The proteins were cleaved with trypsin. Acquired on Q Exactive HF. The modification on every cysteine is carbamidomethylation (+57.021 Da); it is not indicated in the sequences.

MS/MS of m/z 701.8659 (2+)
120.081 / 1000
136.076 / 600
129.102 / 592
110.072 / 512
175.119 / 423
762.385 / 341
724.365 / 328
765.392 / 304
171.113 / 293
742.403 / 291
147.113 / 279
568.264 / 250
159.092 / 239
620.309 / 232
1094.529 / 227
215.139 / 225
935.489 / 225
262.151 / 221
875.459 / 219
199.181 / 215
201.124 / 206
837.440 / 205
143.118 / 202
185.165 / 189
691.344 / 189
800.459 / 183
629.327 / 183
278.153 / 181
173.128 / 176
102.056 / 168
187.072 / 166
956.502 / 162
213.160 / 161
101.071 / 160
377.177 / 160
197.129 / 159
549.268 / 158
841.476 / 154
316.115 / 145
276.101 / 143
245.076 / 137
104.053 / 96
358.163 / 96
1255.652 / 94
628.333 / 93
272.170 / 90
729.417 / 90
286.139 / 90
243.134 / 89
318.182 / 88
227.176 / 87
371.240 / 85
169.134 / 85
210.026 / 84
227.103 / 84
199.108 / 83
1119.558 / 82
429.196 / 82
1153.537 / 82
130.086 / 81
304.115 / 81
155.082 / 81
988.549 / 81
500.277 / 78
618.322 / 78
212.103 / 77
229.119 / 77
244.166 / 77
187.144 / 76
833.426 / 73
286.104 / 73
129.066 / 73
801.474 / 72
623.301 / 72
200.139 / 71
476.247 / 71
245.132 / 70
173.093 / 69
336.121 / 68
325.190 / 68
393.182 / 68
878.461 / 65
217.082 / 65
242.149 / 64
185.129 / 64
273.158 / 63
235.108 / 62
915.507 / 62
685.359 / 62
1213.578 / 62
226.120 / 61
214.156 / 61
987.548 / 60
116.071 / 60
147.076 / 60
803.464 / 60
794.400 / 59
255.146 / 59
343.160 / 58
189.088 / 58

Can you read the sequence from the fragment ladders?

For precursor m/z 701.8659 and charge 2+: neutral mass 1401.717 Da.

Stepping through the y ions from the C-terminus, beginning from water plus a proton (19.018):
y1 147.113: +128.095 = K
y2 278.153: +131.040 = M
y3 393.182: +115.029 = D
y? 549.268: +156.086 = a mass that would fit R, or G + V
y? 620.309: +71.041 = A
y? 691.344: +71.035 = A
y? 762.385: +71.041 = A
y? 875.459: +113.074 = L/I
y? 988.549: +113.090 = L/I
What remains between the final y ion and the whole peptide (MH+)? 414.18 = a gap of unknown composition

b series, read from the N-terminus, beginning at a proton (1.007):
b2 171.113: +170.106 = a mass that would fit A + V, or G + L/I
b3 286.139: +115.026 = D

Given the precursor mass, the b ion at 286.139 and the y ion at 988.549 break bonds that are 129.04 apart: E

What the steps support is [170.106 Da]DELLAAA[156.086 Da]DMK; they leave the rest open. Read L as L or I.

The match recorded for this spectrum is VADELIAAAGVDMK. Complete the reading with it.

Gap 170.106 -> VA (170.106)
Gap 156.086 -> GV (156.090)
Peptide mass: 1401.717 Da (calculated).

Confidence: almost certain, 99%
Peak identities: 102.056 = imm. E | 104.053 = imm. M | 129.102 = y1-H2O+ | 130.086 = y1-NH3+ | 143.118 = a2+ | 147.113 = y1+ | 171.113 = b2+ | 278.153 = y2+ | 286.139 = b3+ | 393.182 = y3+ | 549.268 = y5+ | 620.309 = y6+ | 691.344 = y7+ | 762.385 = y8+ | 875.459 = y9+ | 988.549 = y10+
Probably co-isolated: EQHAEDKFYDVLEEVPR [z=3] - 175.119 = y1+ | 272.170 = y2+ | 371.240 = y3+ | 629.327 = y5+ | 841.476 = y7+ | 956.502 = y8+